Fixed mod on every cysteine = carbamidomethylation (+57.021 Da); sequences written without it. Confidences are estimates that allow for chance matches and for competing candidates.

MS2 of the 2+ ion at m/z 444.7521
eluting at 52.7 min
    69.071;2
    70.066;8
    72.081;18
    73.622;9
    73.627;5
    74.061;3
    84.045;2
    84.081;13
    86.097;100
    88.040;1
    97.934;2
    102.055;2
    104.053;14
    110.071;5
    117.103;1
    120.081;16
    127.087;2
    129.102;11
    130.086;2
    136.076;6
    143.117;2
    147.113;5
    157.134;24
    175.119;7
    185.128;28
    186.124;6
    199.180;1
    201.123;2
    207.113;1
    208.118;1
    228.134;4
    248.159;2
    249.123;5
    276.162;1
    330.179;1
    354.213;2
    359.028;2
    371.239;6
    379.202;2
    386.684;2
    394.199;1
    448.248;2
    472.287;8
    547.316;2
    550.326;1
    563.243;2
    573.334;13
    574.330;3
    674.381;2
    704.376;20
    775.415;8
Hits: {"IAMTTPVR": "99%"}
Elemental formula: C38H69N11O11S | Precursor error: -0.3 ppm | Matched intensity: 69% | Taxon: Nematostella vectensis | Order not fixed by the main ion series: P6-V7
Fragment ions:
y1 175.119
y3 371.239
y4 472.287
y5 573.334
y6 704.376
y7 775.415
b2 185.128
y3-NH3 354.213
y4-NH3++ 228.134
y7-H2O++ 379.202
a2 157.134
imm P 70.066
imm V 72.081
imm T 74.061
imm L/I 86.097
imm M 104.053

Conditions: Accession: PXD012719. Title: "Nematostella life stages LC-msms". Organism(s): Nematostella vectensis. The protein sample was treated with trypsin for digestion. Acquisition: HCD on Q Exactive.